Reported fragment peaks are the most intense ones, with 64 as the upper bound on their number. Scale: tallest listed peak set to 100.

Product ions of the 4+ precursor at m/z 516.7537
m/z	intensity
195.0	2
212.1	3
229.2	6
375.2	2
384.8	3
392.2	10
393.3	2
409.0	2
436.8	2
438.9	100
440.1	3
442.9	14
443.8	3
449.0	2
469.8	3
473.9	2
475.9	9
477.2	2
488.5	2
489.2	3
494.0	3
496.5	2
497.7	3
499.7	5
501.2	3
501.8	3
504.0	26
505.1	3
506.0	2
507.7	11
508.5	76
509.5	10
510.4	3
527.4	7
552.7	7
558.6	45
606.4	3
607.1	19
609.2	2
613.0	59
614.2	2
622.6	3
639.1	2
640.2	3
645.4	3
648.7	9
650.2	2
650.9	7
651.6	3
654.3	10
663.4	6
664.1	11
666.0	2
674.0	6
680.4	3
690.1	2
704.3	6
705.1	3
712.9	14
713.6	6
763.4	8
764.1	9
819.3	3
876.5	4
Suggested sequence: NNYFTVTFHGDQIGSHVK - near certain, 99%
Explained intensity: 31%; Neutral mass: 2062.986 Da
Explained peaks:
- y11++ or y16+++, 613.0
- y15+++, 558.6
- b12++ or y13++, 712.9
- y12-H2O++, 654.3
- b3, 392.2
- y13+++, 475.9
- b11++, 648.7
- y14++, 763.4
- y5, 527.4
- y12++, 663.4
- b2-NH3, 212.1
- b3-NH3, 375.2
- b3 isotope, 393.3

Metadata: Species listed for the study: Bathymodiolus thermophilus and Bathymodiolus azoricus. Experimental condition: material: gill tissue. Digestion of the proteins employed trypsin. Fragments were measured at unit resolution, so match them within 0.5 m/z.